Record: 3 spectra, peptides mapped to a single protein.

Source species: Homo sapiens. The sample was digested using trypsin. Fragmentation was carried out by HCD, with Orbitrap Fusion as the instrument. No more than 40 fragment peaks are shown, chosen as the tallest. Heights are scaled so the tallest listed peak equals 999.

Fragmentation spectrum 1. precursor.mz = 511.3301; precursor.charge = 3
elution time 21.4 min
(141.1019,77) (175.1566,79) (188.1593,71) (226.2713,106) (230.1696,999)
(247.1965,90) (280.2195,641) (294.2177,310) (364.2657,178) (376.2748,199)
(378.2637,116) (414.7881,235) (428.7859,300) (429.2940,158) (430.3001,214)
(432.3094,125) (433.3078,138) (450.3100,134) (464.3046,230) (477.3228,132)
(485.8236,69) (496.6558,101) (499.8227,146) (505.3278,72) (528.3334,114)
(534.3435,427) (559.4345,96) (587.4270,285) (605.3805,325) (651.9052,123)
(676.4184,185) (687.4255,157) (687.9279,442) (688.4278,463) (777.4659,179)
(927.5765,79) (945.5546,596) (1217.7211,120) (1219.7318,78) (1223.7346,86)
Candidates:
- (tmt)-K(tmt)PATAAGTK(tmt) (99%)
Ions assigned: 230.17: cleaved tag; 294.22: b1++; 376.27: y1+; 378.26: b3++; 428.79: b4++; 464.30: b5++; 477.32: y2+; 499.82: b6++; 505.33: p-H2O+++; 528.33: b7++; 534.34: y3+; 559.43: a1+; 587.43: b1+; 605.38: y4+; 676.42: y5+; 777.47: y6+; 945.55: y8+

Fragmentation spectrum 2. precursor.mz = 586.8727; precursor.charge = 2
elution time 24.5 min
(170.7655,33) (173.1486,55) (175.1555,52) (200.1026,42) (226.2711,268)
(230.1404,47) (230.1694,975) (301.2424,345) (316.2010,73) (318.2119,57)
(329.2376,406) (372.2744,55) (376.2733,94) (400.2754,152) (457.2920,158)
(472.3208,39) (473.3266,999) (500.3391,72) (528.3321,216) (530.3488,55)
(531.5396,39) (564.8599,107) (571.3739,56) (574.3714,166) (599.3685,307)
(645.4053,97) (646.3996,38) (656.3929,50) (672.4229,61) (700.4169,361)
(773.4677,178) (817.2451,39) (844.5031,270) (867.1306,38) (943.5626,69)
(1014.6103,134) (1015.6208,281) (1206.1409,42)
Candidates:
- (tmt)-VAGAATPK(tmt) (99%)
Ions assigned: 200.10: int AGA; 230.17: cleaved tag; 301.24: a1+; 329.24: b1+; 372.27: a2+; 376.27: y1+; 400.28: b2+; 457.29: b3+; 473.33: y2+; 500.34: a4+; 528.33: b4+; 571.37: a5+; 574.37: y3+; 599.37: b5+; 645.41: y4+; 672.42: a6+; 700.42: b6+; 773.47: y6+; 844.50: y7+

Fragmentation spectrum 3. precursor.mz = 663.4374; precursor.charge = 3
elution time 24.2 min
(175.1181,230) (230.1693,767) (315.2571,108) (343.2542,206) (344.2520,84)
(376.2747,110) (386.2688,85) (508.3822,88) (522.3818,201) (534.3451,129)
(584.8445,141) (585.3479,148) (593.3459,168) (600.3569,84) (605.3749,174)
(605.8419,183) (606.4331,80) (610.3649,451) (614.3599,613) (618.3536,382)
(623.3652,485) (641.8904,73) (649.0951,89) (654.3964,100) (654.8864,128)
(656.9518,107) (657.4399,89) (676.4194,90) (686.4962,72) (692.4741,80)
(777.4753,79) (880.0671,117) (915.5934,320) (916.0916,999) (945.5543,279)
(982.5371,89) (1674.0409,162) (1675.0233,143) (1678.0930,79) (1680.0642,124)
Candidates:
- (tmt)-VK(tmt)K(tmt)PATAAGTK(tmt) (99%)
Ions assigned: 230.17: cleaved tag; 376.27: y1+; 522.38: b3++; 534.35: y3+; 605.37: y4+; 606.43: b5++; 656.95: b6++; 657.44: p-H2O+++; 676.42: y5+; 686.50: b2+; 692.47: b7++; 777.48: y6+; 945.55: y8+

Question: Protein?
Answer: Histone H1.3 (H1-3, P16402).

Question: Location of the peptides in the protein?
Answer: VAGAATPK (142-149), VKKPATAAGTK (159-169), KPATAAGTK (161-169).

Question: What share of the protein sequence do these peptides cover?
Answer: 9% coverage, from 19 of 221 residues.